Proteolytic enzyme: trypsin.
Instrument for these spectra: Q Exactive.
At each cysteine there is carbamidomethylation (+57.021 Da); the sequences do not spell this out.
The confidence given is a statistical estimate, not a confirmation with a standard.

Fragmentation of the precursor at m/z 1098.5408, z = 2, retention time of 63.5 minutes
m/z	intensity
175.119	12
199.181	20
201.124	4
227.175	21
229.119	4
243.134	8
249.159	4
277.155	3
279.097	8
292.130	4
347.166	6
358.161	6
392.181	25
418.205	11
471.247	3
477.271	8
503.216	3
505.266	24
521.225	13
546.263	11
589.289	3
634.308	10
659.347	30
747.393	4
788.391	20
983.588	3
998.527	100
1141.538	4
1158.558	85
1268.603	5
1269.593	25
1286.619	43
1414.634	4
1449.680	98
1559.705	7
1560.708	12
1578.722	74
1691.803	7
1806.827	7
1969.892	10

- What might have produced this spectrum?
  ILYDIEYQCPIELQAGDR
Match confidence: secure, 99%

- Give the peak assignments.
  175.119 = y1, 199.181 = a2, 201.124 = int(DI-28), 227.175 = b2, 229.119 = int(DI), 243.134 = int(IE), 249.159 = int(LY-28), 277.155 = int(LY), 279.097 = int(YD), 292.130 = int(YQ), 347.166 = y3, 358.161 = int(DIE), 392.181 = int(LYD), 418.205 = y4, 477.271 = a4, 505.266 = b4, 521.225 = int(YDIE), 546.263 = y5, 659.347 = y6, 747.393 = b6, 788.391 = y7, 998.527 = y9, 1141.538 = y10-17, 1158.558 = y10, 1268.603 = y11-18, 1269.593 = y11-17, 1286.619 = y11, 1449.680 = y12, 1560.708 = y13-18, 1578.722 = y13, 1691.803 = y14, 1806.827 = y15, 1969.892 = y16

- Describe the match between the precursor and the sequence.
  With a calculated m/z of 1098.5357, the error comes to +4.6 ppm.

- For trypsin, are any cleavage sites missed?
  No missed cleavages.